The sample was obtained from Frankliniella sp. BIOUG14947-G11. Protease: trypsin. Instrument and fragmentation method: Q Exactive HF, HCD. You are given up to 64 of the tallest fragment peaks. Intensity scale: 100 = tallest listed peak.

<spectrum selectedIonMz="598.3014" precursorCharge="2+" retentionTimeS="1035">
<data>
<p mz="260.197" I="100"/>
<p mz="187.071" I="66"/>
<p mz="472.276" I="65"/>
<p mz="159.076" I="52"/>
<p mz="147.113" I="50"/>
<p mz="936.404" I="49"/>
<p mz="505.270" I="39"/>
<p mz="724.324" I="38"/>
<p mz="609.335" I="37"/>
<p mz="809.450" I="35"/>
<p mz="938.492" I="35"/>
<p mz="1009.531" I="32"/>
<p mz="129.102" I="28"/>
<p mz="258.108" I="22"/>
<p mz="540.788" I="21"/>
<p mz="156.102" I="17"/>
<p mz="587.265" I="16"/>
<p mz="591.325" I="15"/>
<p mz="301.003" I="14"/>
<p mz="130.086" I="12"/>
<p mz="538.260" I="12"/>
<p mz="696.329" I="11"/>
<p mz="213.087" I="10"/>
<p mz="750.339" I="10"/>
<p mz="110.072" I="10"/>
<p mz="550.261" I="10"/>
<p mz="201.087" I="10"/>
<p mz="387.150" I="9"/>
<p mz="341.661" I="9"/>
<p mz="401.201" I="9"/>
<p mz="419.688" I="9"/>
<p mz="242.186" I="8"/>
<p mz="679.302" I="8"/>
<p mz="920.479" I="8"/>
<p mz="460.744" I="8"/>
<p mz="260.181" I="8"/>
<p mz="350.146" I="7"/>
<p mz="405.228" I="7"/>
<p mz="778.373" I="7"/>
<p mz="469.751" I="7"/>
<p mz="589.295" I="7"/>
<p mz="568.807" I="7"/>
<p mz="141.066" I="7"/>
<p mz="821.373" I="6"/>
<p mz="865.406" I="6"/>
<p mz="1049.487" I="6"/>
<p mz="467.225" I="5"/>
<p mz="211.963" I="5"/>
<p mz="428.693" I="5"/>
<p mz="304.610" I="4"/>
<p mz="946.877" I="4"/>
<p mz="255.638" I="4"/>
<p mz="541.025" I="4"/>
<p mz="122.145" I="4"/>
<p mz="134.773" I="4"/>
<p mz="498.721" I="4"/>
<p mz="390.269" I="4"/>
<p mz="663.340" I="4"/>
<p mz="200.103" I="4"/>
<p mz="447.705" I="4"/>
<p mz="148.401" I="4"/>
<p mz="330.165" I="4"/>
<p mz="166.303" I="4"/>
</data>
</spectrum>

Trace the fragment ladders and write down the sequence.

Precursor at m/z 598.3014 and 2+, hence neutral mass 1194.588 Da.

y series read C-terminus first; origin at water plus a proton (19.018):
y1 147.113: +128.095 = K
y2 260.197: +113.084 = L/I
y4 472.276: +212.079 = possibly D + P (order not shown)
y5 609.335: +137.059 = H
y 809.450: +200.115 = possibly L/I + S, or T + V (order not shown)
y 938.492: +129.042 = E
y 1009.531: +71.039 = A
From the last y ion up to MH+: 186.06 = possibly W, or A + D, or E + G (order not shown)

Reading the b ions from the N-terminus, with a proton (1.007) as the start:
b 187.071: +186.064 = possibly W, or A + D, or E + G (order not shown)
b 258.108: +71.037 = A
b 387.150: +129.042 = E
b 587.265: +200.115 = possibly L/I + S, or T + V (order not shown)
b 724.324: +137.059 = H
b 821.373: +97.049 = P
b 936.404: +115.031 = D
b 1049.487: +113.083 = L/I
What remains between the final b ion and the whole peptide (MH+, less water)? 128.10 = K

Putting the steps together: [gap 186.064]AE[gap 200.115]HPDLK. This is not a full sequence. Read L as L or I.

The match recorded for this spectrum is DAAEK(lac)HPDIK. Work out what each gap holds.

186.064 Da is DA, whose residues add up to 186.064.
200.115 Da is K(lac), whose residues add up to 200.116.
Calculated mass 1194.588 Da; observed 1194.588 Da.

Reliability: 0.90
Fragment assignments:
- 110.072: immonium H
- 129.102: y1-H2O
- 130.086: y1-NH3
- 147.113: y1
- 159.076: a2
- 187.071: b2
- 201.087: internal AE
- 213.087: internal PD
- 242.186: y2-H2O
- 258.108: b3
- 260.197: y2
- 330.165: internal EK(lac)
- 350.146: internal HPD
- 387.150: b4
- 401.201: internal AEK(lac)
- 405.228: y6²⁺
- 460.744: y7-H2O²⁺
- 467.225: internal EK(lac)H
- 469.751: y7²⁺
- 472.276: y4
- 505.270: y8²⁺
- 538.260: internal AEK(lac)H
- 540.788: y9²⁺
- 550.261: internal K(lac)HPD
- 587.265: b5
- 589.295: precursor-H2O²⁺
- 591.325: y5-H2O
- 609.335: y5
- 696.329: a6
- 724.324: b6
- 809.450: y6
- 821.373: b7
- 920.479: y7-H2O
- 936.404: b8
- 938.492: y7
- 1009.531: y8
- 1049.487: b9